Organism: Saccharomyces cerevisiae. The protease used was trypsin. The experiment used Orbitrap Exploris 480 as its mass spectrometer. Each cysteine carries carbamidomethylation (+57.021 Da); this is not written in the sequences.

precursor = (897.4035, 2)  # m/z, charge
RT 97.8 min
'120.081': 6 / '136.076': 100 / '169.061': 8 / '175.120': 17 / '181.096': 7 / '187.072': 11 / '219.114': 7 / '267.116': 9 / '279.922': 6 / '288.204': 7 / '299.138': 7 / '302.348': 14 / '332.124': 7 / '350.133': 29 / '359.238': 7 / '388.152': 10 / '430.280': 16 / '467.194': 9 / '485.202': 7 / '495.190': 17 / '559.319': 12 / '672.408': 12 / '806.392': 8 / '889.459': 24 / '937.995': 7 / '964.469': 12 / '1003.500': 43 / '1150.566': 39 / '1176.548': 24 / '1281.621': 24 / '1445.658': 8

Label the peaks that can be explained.
y1 +R = 175.120; y2 +I = 288.204; y3 +A = 359.238; y4 +A = 430.280; y5 +E = 559.319; y6 +I = 672.408; y8 +GC = 889.459; y9 +N = 1003.500; y10 +F = 1150.566; y11 +M = 1281.621; b2 +EG = 187.072; b3 +Y = 350.133; b2-H2O = 169.061; b3-H2O = 332.124; b4-H2O = 495.190; immonium F = 120.081; immonium Y = 136.076

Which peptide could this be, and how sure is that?
EGYYMFNGCIEAAIR (0.99)

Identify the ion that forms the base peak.
m/z 136.076 is labelled immonium Y, which refers to the immonium ion of tyrosine.